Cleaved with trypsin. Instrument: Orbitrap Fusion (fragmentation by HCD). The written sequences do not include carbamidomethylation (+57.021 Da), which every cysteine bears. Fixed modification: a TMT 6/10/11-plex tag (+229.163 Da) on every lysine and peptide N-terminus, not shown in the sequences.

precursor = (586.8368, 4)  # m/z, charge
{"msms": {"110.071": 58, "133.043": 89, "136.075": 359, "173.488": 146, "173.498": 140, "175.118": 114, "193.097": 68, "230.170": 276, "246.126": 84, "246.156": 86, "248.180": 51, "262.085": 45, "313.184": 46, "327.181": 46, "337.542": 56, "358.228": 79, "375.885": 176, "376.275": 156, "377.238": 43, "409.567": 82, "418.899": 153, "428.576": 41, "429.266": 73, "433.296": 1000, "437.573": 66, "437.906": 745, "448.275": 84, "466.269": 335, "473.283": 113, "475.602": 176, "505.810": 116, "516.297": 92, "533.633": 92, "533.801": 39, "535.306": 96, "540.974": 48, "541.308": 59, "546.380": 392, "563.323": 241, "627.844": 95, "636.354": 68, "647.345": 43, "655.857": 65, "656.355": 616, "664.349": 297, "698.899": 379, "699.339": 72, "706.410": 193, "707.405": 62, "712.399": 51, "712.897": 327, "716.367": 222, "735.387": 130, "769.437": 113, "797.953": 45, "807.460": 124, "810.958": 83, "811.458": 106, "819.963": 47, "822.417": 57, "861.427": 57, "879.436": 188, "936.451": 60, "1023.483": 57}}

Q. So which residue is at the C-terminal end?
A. That is lysine (K).

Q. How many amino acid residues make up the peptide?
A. The peptide is 15 residues long.

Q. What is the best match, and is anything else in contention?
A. QASHKDEGILTCIGK (secure, 99%)

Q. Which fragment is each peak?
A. 433.296 [y2+], 437.906 [b8+++], 656.355 [b8++], 546.380 [y3+], 712.897 [b9++], 230.170 [intact tag], 563.323 [b6++], 706.410 [y4+], 475.602 [b9+++], 375.885 [b6+++], 376.275 [y1+], 418.899 [b7+++], 807.460 [y5+], 505.810 [b5++], 769.437 [b10++], 811.458 [b11-NH3++], 627.844 [b7++], 516.297 [b3+], 133.043 [imm C(cam)], 810.958 [b11-H2O++], 358.228 [b1+], 429.266 [b2+], 110.071 [imm H], 337.542 [b5+++], 819.963 [b11++], 327.181 [b4++], 262.085 [TC internal], 647.345 [b8-H2O++]
Looks chimeric with: FASEASGYQDNIAR/3 at m/z 586.63, with 175.118 [y1+], 246.156 [y2+], 448.275 [b2+], 473.283 [y4+], 535.306 [b3+], 664.349 [b4+], 716.367 [y6+], 735.387 [b5+], 822.417 [b6+], 879.436 [b7+], 936.451 [y8+], 1023.483 [y9+]